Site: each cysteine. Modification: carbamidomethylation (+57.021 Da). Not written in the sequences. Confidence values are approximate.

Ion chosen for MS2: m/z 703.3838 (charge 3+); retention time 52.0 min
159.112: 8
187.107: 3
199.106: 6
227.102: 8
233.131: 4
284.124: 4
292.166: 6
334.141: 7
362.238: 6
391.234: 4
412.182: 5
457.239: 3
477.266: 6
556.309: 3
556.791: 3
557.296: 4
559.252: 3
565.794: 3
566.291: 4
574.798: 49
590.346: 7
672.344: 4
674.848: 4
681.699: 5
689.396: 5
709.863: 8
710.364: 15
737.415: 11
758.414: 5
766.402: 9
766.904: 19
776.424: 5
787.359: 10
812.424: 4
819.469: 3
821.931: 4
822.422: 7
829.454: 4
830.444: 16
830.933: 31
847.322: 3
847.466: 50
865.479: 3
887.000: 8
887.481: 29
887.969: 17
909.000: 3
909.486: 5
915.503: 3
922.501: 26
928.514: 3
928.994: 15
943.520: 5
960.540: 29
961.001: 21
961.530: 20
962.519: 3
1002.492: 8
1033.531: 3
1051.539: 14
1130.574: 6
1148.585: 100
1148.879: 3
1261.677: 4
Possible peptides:
#1 YKVLNASAIPEGQFIDSKK, very high
Precursor mass error: -0.8 ppm | Neutral mass: 2107.130 Da | Order taken from the database: Y1-K2, L4-A6, S17-K19
Assigned peaks:
159.112: 8 [n/a]
187.107: 3 [n/a]
199.106: 6 [internal PE-CO]
227.102: 8 [internal PE]
233.131: 4 [n/a]
284.124: 4 [internal PEG]
292.166: 6 [b2+]
334.141: 7 [n/a]
362.238: 6 [y3+]
391.234: 4 [b3+]
412.182: 5 [internal PEGQ]
457.239: 3 [n/a]
477.266: 6 [y4+]
556.309: 3 [n/a]
556.791: 3 [n/a]
557.296: 4 [n/a]
559.252: 3 [internal PEGQF]
565.794: 3 [y10-H2O++]
566.291: 4 [y10-NH3++]
574.798: 49 [y10++]
590.346: 7 [y5+]
672.344: 4 [n/a]
674.848: 4 [n/a]
681.699: 5 [n/a]
689.396: 5 [b6+]
709.863: 8 [n/a]
710.364: 15 [y13++]
737.415: 11 [y6+]
758.414: 5 [b7-H2O+]
766.402: 9 [n/a]
766.904: 19 [n/a]
776.424: 5 [b7+]
787.359: 10 [n/a]
812.424: 4 [n/a]
819.469: 3 [a8+]
821.931: 4 [n/a]
822.422: 7 [n/a]
829.454: 4 [b8-H2O+]
830.444: 16 [b8-NH3+]
830.933: 31 [n/a]
847.322: 3 [n/a]
847.466: 50 [b8+]
865.479: 3 [y7+]
887.000: 8 [n/a]
887.481: 29 [n/a]
887.969: 17 [n/a]
909.000: 3 [y17++]
909.486: 5 [n/a]
915.503: 3 [n/a]
922.501: 26 [y8+]
928.514: 3 [n/a]
928.994: 15 [n/a]
943.520: 5 [b9-NH3+]
960.540: 29 [b9+]
961.001: 21 [n/a]
961.530: 20 [n/a]
962.519: 3 [n/a]
1002.492: 8 [n/a]
1033.531: 3 [y9-H2O+]
1051.539: 14 [y9+]
1130.574: 6 [y10-H2O+]
1148.585: 100 [y10+]
1148.879: 3 [n/a]
1261.677: 4 [y11+]

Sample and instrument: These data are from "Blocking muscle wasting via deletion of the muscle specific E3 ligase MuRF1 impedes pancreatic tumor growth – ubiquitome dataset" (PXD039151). Species sampled: Mus musculus. Sample details: material: tibialis anterior muscle (pooled); extract: diGly (K-ε-GG) ubiquitin remnant peptide enrichment. Protease used: trypsin. Which instrument and fragmentation? Orbitrap Fusion Lumos and HCD.